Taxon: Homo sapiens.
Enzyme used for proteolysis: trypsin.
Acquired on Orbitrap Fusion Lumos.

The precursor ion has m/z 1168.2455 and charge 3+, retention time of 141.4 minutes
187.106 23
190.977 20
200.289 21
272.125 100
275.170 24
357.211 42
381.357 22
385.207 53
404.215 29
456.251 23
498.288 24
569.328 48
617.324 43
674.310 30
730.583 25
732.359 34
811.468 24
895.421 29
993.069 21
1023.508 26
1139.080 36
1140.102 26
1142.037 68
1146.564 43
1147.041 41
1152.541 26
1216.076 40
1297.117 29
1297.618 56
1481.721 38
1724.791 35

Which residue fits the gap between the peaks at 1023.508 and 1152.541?
Measured gap 129.033 versus residue mass 129.043: a match to glutamate (E).

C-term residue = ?
It is lysine (K).

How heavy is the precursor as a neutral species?
The calculation (m/z − 1.00728) × 3 returns 3501.715 Da.

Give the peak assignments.
* 275.170 = y3 +AGK
* 404.215 = y4 +E
* 617.324 = y6 +NV
* 732.359 = y7 +N(deam)
* 895.421 = y8 +Y
* 1023.508 = y9 +K
* 1152.541 = y10 +E
* 1481.721 = y13 +TDL
* 1724.791 = y15 +DQ
* 1142.037 = y20 2+
* 1297.117 = y22 2+ +YF
* 272.125 = b3 +DVG
* 385.207 = b4 +I
* 498.288 = b5 +L
* 569.328 = b6 +A
* 811.468 = b8 +LE
* 187.106 = a2
* 357.211 = a4
* 674.310 = internal PAQYVD
* 1297.618 = y22 2+ M+1

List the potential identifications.
DVGILALEVYFPAQYVDQTDLEKYN(deam)NVEAGK (prob. 95%)

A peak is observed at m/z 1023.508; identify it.
It is y9 at m/z 1023.508: the last 9 residues (KYNNVEAGK), charge 1+.

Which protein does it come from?
Hydroxymethylglutaryl-CoA synthase, mitochondrial (HMGCS2, P54868), residues 53 to 83.